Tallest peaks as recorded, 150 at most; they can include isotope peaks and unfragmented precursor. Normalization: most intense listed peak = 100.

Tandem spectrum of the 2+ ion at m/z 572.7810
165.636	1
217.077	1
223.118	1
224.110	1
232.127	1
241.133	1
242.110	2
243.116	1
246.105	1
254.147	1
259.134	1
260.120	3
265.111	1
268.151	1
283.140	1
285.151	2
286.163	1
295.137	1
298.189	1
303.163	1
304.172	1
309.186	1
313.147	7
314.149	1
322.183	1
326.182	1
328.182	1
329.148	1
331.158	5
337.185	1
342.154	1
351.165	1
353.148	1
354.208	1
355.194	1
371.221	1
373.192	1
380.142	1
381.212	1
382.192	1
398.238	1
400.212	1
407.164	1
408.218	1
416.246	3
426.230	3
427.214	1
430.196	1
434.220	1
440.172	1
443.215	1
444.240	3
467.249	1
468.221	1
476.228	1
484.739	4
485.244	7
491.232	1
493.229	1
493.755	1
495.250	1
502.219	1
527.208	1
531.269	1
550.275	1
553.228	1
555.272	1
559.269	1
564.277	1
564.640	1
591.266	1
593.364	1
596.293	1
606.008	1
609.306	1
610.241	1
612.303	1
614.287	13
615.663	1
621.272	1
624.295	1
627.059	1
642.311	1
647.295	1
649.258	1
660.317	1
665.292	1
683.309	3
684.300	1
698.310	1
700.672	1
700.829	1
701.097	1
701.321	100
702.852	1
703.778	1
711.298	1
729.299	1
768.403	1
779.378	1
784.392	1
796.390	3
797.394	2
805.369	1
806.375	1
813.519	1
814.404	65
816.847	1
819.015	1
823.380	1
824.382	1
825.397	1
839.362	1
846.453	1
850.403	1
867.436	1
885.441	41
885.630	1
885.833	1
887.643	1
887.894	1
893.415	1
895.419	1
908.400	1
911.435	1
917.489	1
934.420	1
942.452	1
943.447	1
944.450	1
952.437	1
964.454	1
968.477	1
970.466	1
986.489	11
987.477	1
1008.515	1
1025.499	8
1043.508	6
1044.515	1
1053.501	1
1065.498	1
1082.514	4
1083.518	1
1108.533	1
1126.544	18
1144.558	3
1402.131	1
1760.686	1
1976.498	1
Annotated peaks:
* 322.18 = y2 +FR
* 485.24 = y3 +Y
* 614.29 = y4 +E
* 701.32 = y5 +S
* 351.17 = y5(2+)
* 814.40 = y6 +I
* 885.44 = y7 +A
* 986.49 = y8 +T
* 1043.51 = y9 +G
* 260.12 = b3 +TGT
* 331.16 = b4 +A
* 444.24 = b5 +I
* 531.27 = b6 +S
* 660.32 = b7 +E
* 823.38 = b8 +Y
* 304.17 = y2-H2O
* 468.22 = y3-NH3
* 683.31 = y5-H2O
* 684.30 = y5-NH3
* 342.15 = y5-H2O(2+)
* 796.39 = y6-H2O
* 867.44 = y7-H2O
* 434.22 = y7-H2O(2+)
* 968.48 = y8-H2O
* 484.74 = y8-H2O(2+)
* 1025.50 = y9-H2O
* 242.11 = b3-H2O
* 313.15 = b4-H2O
* 426.23 = b5-H2O
* 642.31 = b7-H2O
* 805.37 = b8-H2O
* 952.44 = b9-H2O
* 232.13 = a3
* 303.16 = a4
* 416.25 = a5
* 1144.56 = precursor
* 380.14 = int SEY
* 493.23 = int ISEY
* 527.21 = int SEYF
* 243.12 = b3-H2O 13C
* 314.15 = b4-H2O 13C
* 797.39 = y6-H2O 13C
* 1044.52 = y9 13C
Interpretation: TGTAISEYFR, probability 99%
Modified residues: none | Monoisotopic mass: 1143.5560 Da | Error: -7.5 ppm | Bond coverage: 8 of 9 | Order not fixed by the main ion series: F9-R10

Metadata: Species of origin: Periconia digitata. Sample conditions: strain: Y3 (CNCM I-4278); material: mycelium. Protease for the digest: trypsin. Instrument for these spectra: timsTOF Pro.